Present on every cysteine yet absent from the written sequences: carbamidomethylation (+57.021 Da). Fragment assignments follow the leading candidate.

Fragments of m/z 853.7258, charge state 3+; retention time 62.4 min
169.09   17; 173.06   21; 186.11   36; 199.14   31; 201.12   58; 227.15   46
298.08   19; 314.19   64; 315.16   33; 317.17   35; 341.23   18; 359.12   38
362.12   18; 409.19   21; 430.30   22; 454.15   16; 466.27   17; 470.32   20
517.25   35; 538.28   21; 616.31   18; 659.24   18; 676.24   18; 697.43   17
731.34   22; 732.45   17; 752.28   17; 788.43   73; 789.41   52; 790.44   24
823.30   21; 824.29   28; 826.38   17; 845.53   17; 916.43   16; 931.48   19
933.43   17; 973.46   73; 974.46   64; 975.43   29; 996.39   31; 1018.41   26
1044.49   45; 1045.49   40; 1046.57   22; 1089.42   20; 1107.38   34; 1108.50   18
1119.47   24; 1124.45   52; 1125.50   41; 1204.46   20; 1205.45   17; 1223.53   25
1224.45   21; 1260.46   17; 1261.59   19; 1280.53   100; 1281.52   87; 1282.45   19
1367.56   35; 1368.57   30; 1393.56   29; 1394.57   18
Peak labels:
317.17,y3 +GIK
430.30,y4 +I
517.25,y5 +S
616.31,y6 +V
731.34,y7 +D
788.43,y8 +G
916.43,y9 +Q
973.46,y10 +G
1044.49,y11 +A
1260.46,y13 +SE
186.11,b2 +AN
676.24,b6
823.30,b7 +F
169.09,b2-NH3
298.08,b3-NH3
659.24,b6-NH3
1367.56,b12-H2O
933.43,y18-NH3^2 or y18-H2O^2
1368.57,b12-H2O+i
Interpretation: ANEPTYFTVDCSEAGQGDVSIGIK picked at isotope +1 (0.65) or ANEPTYFTVDCSEAGQ[Deamidated]GDVSIGIK (0.15) or anything else (0.20)
The extra dalton could be deamidation or an isotope peak.
Measured neutral mass: 2558.156 Da (M+1 peak)

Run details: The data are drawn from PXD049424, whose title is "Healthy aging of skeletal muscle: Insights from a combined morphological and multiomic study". The sample material stems from Homo sapiens. Experimental condition: material: skeletal muscle biopsy; clinical group: healthy (no neuromuscular disorder); extract: whole tissue protein lysate, tryptic digest. Protease for the digest: trypsin. Instrument: Orbitrap Fusion Lumos (fragmentation by HCD). Low-resolution MS/MS; allow 0.5 m/z on fragment masses.